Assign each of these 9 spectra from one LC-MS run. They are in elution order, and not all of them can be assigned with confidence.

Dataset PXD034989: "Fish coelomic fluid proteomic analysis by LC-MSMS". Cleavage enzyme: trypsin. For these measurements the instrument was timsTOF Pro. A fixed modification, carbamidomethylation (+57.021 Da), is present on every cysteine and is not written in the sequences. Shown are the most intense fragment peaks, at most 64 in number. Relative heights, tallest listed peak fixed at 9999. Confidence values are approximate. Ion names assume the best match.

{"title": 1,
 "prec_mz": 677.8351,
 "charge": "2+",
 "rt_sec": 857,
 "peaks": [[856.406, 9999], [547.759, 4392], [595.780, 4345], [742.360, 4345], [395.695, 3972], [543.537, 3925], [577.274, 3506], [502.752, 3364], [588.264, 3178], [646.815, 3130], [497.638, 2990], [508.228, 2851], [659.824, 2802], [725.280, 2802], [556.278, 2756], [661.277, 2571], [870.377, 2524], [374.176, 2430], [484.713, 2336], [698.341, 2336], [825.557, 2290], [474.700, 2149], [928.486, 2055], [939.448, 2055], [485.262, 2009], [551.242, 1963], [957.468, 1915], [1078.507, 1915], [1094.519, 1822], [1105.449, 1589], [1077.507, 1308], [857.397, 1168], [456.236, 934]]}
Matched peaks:
y6+	556.278
y7+ +W	742.360
y8+ +N	856.406
b8+	957.468
b9+ +H	1094.519
b9++	547.759
b8-H2O+	939.448
b9-NH3+	1077.507
b11-H2O++	595.780
Proposed sequence: FIHTNWTGHGGK
How sure: good, 90%
Chemical formula: C62H87N19O16 | Matched intensity: 35% | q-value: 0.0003 | Stretches of unproven order: F1-T4, T7-G8, G10-K12

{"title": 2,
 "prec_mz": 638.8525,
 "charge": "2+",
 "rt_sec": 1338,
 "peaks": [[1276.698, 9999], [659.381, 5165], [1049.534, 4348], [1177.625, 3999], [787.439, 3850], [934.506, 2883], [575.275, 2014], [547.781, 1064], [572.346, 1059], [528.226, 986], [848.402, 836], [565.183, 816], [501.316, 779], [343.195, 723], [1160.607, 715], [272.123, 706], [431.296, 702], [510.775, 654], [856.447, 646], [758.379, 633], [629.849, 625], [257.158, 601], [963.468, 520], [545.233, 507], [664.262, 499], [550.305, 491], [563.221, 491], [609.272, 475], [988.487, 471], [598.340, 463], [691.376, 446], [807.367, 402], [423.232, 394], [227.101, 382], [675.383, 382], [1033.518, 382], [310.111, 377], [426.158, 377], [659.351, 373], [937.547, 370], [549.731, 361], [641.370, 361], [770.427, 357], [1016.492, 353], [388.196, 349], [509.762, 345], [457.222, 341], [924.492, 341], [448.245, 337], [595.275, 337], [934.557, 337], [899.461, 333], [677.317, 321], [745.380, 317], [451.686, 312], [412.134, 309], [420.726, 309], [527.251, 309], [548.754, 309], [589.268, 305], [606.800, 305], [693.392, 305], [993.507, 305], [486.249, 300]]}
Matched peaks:
y5+	501.316
y6+ +A	572.346
y7+ +S	659.381
y8+ +Q	787.439
y9+ +F	934.506
y10+ +D	1049.534
y11+ +K	1177.625
b3+ +VKD	343.195
y2-NH3+	257.158
y7-H2O+	641.370
y11-NH3+	1160.607
b7-H2O+	758.379
parent-H2O++	629.849
parent+	1276.698
Proposed sequence: VKDFQSAGAVVR
How sure: firm, 99%
Chemical formula: C56H93N17O17 | Matched intensity: 60% | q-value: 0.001 | Stretches of unproven order: G8-R12

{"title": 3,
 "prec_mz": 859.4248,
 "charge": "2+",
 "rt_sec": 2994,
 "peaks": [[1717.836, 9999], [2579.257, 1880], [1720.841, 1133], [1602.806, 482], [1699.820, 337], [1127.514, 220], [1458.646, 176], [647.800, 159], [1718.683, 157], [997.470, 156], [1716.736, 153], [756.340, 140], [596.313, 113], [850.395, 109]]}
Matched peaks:
y13+	1602.806
b5+	596.313
b6+ +C	756.340
b9+ +LEE	1127.514
b12+ +TTE	1458.646
parent+	1717.836
Proposed sequence: DRNPLCLEETTEIK
How sure: good, 90%
Chemical formula: C71H120N20O27S | Matched intensity: 73% | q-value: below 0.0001 | Stretches of unproven order: R2-L5, L7-E9, T10-E12, I13-K14

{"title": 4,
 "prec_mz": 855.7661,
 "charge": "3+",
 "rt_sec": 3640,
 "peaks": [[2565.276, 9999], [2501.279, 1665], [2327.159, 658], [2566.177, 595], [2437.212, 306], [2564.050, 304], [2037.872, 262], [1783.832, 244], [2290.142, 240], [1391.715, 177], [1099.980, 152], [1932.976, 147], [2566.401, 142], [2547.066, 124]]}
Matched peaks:
y12+	1391.715
y20+	2290.142
y21+ +M[Oxidation]	2437.212
parent+	2565.276
Proposed sequence: KM[Oxidation]NELGEEVKPHFM[Oxidation]AIFSAVQK
How sure: tentative, 60%

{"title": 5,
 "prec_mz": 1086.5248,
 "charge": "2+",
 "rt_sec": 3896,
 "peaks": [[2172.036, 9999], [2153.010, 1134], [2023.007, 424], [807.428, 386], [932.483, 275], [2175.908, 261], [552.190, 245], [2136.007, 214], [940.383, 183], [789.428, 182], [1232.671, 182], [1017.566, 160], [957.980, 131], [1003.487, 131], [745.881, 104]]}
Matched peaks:
y4+	552.190
y8+	940.383
b8+	807.428
b10+ +PL	1017.566
b12+ +SQ	1232.671
b19+	2023.007
b8-H2O+	789.428
b15-NH3++	745.881
b19-NH3++	1003.487
parent+	2172.036
Proposed sequence: LSHPALSTPLSQSTSLNQCM
How sure: good, 90%
Chemical formula: C90H150N26O32S2 | Matched intensity: 86% | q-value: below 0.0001 | Stretches of unproven order: L1-T8, P9-L10, S11-Q12, S13-L16, N17-C19

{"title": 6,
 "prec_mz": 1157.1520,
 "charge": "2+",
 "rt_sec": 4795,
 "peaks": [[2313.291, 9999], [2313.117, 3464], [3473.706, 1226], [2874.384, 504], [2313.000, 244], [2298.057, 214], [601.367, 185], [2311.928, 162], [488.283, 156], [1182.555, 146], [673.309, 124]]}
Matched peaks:
parent+	2313.291
Proposed sequence: SSYINKPLVGLQPWVLGGTVGK
How sure: tentative, 50%
Next best: SSYINKPLVGLQPWVIGGTVGK (speculative, 10%)

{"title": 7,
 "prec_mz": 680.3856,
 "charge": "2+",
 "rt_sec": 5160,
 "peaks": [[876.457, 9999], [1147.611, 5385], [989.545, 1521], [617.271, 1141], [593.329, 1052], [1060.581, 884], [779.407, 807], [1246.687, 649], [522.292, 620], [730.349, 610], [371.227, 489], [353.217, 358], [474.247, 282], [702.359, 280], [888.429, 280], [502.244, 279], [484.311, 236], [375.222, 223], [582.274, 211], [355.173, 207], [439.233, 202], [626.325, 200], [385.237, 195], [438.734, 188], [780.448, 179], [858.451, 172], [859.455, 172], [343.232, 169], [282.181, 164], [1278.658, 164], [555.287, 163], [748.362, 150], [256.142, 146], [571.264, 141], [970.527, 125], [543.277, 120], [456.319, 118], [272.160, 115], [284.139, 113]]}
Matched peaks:
y3+ +DLK	375.222
y4+ +F	522.292
y5+ +A	593.329
y6+ +W	779.407
y7+ +P	876.457
y7++	438.734
y8+ +L	989.545
y9+ +A	1060.581
y10+ +S	1147.611
y11+ +V	1246.687
b4+	371.227
b5+ +L	484.311
y7-H2O+	858.451
b3-H2O+	282.181
b4-H2O+	353.217
a4+	343.232
a5+	456.319
PW-CO internal	256.142
SAL internal	272.160
PW internal	284.139
PWA internal	355.173
PWAF internal	502.244
PWAFD internal	617.271
y7++ M+1	439.233
y7-H2O+ M+1	859.455
Proposed sequence: IVSALPWAFDLK
How sure: firm, 99%
Chemical formula: C67H102N14O16 | Matched intensity: 89% | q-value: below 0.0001 | Stretches of unproven order: D10-K12

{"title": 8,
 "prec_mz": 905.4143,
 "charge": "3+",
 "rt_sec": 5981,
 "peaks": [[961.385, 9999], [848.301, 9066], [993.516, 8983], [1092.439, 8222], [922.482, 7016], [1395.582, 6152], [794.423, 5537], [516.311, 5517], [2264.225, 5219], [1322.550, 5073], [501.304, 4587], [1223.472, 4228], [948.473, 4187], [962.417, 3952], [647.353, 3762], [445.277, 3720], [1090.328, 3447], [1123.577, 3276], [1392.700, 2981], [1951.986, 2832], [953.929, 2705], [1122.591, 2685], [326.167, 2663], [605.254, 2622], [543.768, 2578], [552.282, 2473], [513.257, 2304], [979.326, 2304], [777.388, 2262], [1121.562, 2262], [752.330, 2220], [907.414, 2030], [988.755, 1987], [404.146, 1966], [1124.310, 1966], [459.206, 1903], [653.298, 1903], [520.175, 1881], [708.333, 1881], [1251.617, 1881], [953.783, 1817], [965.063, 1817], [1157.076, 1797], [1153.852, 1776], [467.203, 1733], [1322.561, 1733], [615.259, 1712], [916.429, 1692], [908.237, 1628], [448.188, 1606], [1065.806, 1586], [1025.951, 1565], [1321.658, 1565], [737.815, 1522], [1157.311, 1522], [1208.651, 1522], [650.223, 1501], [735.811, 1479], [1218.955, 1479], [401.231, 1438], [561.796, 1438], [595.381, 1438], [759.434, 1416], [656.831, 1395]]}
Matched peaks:
y4+	445.277
y5+ +A	516.311
y6+ +M	647.353
y7+ +F	794.423
y8+ +Q	922.482
y9+ +A	993.516
y12+ +AEQ	1321.658
y13+ +A	1392.700
b9+	1092.439
b10+ +M	1223.472
b11+ +V	1322.550
y7-NH3+	777.388
Proposed sequence: TM[Oxidation]EDPQNLM[Oxidation]MVAAEQAQFMANLAK
How sure: fair, 75%
Next best: TM[Oxidation]EDP[Oxidation]QNLMMVAAEQAQFMANLAK (speculative, 10%)
Source protein: Catechol O-methyltransferase domain-containing protein 1 (LOC113057174, A0A6P6L6G7)

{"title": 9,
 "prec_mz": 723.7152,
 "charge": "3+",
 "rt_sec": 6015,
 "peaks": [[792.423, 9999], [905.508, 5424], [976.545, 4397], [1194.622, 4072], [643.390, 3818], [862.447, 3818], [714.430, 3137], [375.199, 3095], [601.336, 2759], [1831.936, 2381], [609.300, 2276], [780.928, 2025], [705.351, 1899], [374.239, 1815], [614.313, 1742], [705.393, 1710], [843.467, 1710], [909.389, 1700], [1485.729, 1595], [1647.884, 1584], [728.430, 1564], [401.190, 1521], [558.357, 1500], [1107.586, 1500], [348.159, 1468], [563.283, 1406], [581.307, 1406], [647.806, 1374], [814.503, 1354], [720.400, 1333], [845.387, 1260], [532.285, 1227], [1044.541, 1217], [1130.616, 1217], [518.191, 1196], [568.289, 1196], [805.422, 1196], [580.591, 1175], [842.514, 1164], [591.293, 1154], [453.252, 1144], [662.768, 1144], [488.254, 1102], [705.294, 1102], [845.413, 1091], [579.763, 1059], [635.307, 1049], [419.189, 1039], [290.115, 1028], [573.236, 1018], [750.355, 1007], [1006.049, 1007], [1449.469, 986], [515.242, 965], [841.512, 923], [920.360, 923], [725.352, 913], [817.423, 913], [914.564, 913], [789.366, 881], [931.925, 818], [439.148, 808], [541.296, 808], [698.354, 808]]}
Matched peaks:
y4+	374.239
y6+ +LA	558.357
y7+ +M[Oxidation]	705.393
y8+ +S	792.423
y9+ +L	905.508
y9++	453.252
y10+ +A	976.545
y11+ +M	1107.586
y12+ +S	1194.622
y16++	780.928
y17+ +S	1647.884
b3+ +NIF	375.199
b5+ +FS	609.300
b7+ +PV	805.422
b8+ +G	862.447
y8-CH4SO+	728.430
y9-CH4SO+	841.512
y12-CH4SO+	1130.616
b5-H2O+	591.293
b8-NH3+	845.413
b10-H2O+	1044.541
a5+	581.307
SMA internal	290.115
LSM[Oxidation] internal	348.159
Proposed sequence: NIFFSPVGISMALSM[Oxidation]LAVGAK
How sure: firm, 99%
Chemical formula: C99H161N23O27S2 | Matched intensity: 51% | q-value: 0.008 | Stretches of unproven order: N1-F3, P6-V7, L16-A17, V18-K21